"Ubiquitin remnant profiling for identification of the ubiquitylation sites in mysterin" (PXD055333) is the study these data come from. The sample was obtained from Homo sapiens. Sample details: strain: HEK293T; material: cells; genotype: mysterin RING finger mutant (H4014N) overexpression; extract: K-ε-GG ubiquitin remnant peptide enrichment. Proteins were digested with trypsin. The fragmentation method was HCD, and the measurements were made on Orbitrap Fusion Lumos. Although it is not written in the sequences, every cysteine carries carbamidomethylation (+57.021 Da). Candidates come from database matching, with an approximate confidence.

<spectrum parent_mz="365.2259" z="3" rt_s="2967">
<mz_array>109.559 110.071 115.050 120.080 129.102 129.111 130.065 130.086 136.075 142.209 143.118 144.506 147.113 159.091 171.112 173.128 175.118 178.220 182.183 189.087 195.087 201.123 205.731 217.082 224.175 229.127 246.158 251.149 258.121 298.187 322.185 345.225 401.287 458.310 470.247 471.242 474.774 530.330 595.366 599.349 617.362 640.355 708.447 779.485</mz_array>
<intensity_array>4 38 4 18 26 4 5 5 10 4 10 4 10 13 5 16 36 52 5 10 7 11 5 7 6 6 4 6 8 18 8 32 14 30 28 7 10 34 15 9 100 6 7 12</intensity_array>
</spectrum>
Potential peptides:
#1 KWALHIVAR [99%]
Chemical formula: C52H84N16O10; Error: +0.2 ppm; Intensity explained: 34%; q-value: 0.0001; Source protein: Importin-8 (IPO8, O15397); Location: 263-271; Organism: Homo sapiens; Measured neutral mass: 1092.656 Da; Stretches of unproven order: K1-W2
Explained peaks:
- 110.071: imm H
- 175.118: y1+
- 345.225: y3+
- 458.310: y4+
- 298.187: y5++
- 595.366: y5+
- 159.091: imm W
- 779.485: y7+
- 474.774: y8-NH3++
- 322.185: int ALH
- 708.447: y6+
- 229.127: y2-NH3+
- 246.158: y2+